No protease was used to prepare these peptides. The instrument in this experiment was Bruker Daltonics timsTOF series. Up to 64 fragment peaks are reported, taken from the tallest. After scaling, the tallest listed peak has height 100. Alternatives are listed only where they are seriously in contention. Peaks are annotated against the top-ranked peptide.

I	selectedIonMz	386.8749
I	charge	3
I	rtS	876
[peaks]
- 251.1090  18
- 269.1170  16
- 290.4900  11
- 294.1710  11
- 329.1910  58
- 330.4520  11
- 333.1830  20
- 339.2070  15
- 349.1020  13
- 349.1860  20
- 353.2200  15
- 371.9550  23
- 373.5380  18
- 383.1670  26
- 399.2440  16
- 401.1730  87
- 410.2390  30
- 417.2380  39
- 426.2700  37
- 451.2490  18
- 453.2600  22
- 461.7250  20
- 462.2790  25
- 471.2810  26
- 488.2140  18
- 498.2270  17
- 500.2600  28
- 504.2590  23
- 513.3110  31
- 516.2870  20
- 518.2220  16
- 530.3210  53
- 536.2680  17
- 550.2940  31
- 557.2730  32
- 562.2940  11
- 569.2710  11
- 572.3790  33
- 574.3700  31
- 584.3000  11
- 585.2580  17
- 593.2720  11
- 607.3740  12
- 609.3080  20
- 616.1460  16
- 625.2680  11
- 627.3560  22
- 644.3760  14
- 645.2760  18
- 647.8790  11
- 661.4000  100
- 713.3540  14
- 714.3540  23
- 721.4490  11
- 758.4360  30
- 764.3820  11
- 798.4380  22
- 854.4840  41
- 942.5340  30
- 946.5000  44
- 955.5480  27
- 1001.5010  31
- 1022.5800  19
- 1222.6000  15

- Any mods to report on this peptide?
  No, none.

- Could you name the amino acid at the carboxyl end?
  W = tryptophan.

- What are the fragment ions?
  y_2 +KW at 333.1830, y_4 +KI at 574.3700, y_5 +S at 661.4000, y_6 +P at 758.4360, b_3 +ERD at 401.1730, b_4 +P at 498.2270, b_5 +S at 585.2580, b_6 +K at 713.3540, y_5-NH3 at 644.3760, b_2-NH3 at 269.1170, b_3-H2O at 383.1670, int. PSKI at 426.2700

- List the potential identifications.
  ERDPSKIKW [secure, 98%]

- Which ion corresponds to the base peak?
  The peak at m/z 661.4000 comes from y_5, that is, the last 5 residues (SKIKW), charge 1+.